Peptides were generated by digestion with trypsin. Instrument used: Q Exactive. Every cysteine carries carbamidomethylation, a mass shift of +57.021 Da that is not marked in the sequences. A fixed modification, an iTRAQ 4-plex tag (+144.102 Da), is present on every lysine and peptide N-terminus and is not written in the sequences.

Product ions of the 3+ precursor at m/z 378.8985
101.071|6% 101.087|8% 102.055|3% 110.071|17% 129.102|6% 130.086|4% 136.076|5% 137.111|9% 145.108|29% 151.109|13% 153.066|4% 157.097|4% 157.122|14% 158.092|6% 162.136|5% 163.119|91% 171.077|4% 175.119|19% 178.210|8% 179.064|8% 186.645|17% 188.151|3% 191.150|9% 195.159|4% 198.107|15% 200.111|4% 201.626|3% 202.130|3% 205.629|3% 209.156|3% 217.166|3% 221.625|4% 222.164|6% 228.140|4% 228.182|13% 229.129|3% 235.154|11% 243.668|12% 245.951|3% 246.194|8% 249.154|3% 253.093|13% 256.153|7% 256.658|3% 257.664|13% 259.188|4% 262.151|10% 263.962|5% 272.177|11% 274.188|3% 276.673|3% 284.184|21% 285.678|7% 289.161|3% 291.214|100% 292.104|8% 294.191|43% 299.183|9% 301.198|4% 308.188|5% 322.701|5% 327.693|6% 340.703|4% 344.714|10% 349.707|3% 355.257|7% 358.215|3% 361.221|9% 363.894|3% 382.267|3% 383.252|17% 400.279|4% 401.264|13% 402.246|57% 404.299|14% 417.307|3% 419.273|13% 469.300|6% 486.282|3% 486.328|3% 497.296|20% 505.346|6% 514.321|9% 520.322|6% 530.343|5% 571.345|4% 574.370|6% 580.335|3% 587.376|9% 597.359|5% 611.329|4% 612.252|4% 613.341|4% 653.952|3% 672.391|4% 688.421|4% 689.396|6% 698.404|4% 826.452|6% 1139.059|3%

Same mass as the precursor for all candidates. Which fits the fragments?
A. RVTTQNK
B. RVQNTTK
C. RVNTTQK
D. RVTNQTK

C (RVNTTQK).

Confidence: 98%
Labelled peaks: {"y1": 291.214, "y2-NH3": 402.246, "whole tag": 145.108, "b3-NH3": 497.296, "b2-NH3": 383.252, "b1²⁺": 151.109, "y2-H2O": 401.264, "b3²⁺": 257.664, "y2": 419.273, "b3": 514.321, "b4-H2O²⁺": 299.183, "y3": 520.322, "Imm-Q": 101.071, "b4-H2O": 597.359, "b4²⁺": 308.188, "b2": 400.279, "b5-H2O": 698.404, "y2-NH3²⁺": 201.626, "b2-H2O": 382.267, "a3": 486.328, "y1-NH3": 274.188, "b3-NH3²⁺": 249.154, "b5-H2O²⁺": 349.707}